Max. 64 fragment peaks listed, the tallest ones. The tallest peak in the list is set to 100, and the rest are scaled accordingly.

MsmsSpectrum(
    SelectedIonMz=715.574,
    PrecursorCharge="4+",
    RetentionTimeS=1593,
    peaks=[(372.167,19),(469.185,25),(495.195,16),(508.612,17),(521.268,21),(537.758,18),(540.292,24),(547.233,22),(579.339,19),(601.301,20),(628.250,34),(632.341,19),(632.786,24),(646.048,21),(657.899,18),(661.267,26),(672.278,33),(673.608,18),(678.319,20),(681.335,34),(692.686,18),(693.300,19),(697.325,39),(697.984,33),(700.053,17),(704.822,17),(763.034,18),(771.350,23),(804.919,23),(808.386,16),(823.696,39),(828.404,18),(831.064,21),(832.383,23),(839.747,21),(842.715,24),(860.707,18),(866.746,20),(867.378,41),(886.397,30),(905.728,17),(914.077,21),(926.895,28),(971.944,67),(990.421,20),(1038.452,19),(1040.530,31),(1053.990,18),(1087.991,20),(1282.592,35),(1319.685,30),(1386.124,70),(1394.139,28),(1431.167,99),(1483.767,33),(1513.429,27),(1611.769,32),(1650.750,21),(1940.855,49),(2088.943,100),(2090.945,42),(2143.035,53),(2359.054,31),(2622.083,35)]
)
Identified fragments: 2088.94 (y17), 672.28 (b5), 1040.53 (y8), 2359.05 (y20), 771.35 (b6), 521.27 (y4-H2O), 372.17 (b2)
Call: (cam)-WQEGNVFSC(cam)SVMHEALHNHYTQK (40%)

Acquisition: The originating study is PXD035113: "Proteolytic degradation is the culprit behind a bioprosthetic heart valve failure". Sample source (organism): Homo sapiens. Proteins were proteolysed with trypsin. Instrument: maXis.